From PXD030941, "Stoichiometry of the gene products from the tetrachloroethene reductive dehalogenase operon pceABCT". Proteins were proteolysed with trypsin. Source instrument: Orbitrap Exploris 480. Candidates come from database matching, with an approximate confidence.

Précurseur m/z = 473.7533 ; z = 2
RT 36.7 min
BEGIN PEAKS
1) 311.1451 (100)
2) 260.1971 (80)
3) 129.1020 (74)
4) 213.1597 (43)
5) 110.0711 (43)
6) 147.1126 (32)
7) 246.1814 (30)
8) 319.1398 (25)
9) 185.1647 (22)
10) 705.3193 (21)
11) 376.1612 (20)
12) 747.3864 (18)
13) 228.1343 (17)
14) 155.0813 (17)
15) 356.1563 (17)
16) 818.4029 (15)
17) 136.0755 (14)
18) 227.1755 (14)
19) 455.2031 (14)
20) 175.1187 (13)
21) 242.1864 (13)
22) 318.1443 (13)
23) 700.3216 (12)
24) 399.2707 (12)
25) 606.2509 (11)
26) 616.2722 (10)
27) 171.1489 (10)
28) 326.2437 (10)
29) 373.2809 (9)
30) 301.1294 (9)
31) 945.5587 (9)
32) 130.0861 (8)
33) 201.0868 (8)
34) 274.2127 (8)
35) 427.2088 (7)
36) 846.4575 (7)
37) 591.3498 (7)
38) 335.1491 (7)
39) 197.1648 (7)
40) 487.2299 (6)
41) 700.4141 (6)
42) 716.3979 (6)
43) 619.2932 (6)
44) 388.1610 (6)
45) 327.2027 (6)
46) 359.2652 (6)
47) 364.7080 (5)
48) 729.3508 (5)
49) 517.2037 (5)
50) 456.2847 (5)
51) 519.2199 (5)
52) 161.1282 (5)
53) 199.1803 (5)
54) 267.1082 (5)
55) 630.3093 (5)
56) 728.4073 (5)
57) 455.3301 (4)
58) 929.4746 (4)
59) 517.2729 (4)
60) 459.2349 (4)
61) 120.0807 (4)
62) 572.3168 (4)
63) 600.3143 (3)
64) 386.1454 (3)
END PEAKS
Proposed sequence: KLVSYHEA - 0.95
PTMs: none
Molecular formula: C43H67N11O13
Mass error: +0.1 ppm
Bonds covered: 6 of 7
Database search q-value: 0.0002
Termini: one end was not made by the enzyme
Order not fixed by the main ion series: E7-A8
Matched peaks:
BEGIN PEAKS
1) 311.1451 (100) n/a
2) 260.1971 (80) n/a
3) 129.1020 (74) n/a
4) 213.1597 (43) n/a
5) 110.0711 (43) H immonium
6) 147.1126 (32) n/a
7) 246.1814 (30) n/a
8) 319.1398 (25) n/a
9) 185.1647 (22) n/a
10) 705.3193 (21) y6
11) 376.1612 (20) n/a
12) 747.3864 (18) n/a
13) 228.1343 (17) n/a
14) 155.0813 (17) n/a
15) 356.1563 (17) y3
16) 818.4029 (15) y7
17) 136.0755 (14) Y immonium
18) 227.1755 (14) n/a
19) 455.2031 (14) n/a
20) 175.1187 (13) n/a
21) 242.1864 (13) b2
22) 318.1443 (13) n/a
23) 700.3216 (12) n/a
24) 399.2707 (12) n/a
25) 606.2509 (11) y5
26) 616.2722 (10) n/a
27) 171.1489 (10) n/a
28) 326.2437 (10) n/a
29) 373.2809 (9) n/a
30) 301.1294 (9) n/a
31) 945.5587 (9) n/a
32) 130.0861 (8) n/a
33) 201.0868 (8) y2-H2O
34) 274.2127 (8) n/a
35) 427.2088 (7) n/a
36) 846.4575 (7) n/a
37) 591.3498 (7) b5
38) 335.1491 (7) n/a
39) 197.1648 (7) n/a
40) 487.2299 (6) n/a
41) 700.4141 (6) a6
42) 716.3979 (6) n/a
43) 619.2932 (6) n/a
44) 388.1610 (6) n/a
45) 327.2027 (6) n/a
46) 359.2652 (6) n/a
47) 364.7080 (5) b6++
48) 729.3508 (5) n/a
49) 517.2037 (5) n/a
50) 456.2847 (5) n/a
51) 519.2199 (5) y4
52) 161.1282 (5) n/a
53) 199.1803 (5) n/a
54) 267.1082 (5) n/a
55) 630.3093 (5) n/a
56) 728.4073 (5) b6
57) 455.3301 (4) n/a
58) 929.4746 (4) n/a
59) 517.2729 (4) n/a
60) 459.2349 (4) n/a
61) 120.0807 (4) n/a
62) 572.3168 (4) n/a
63) 600.3143 (3) n/a
64) 386.1454 (3) n/a
END PEAKS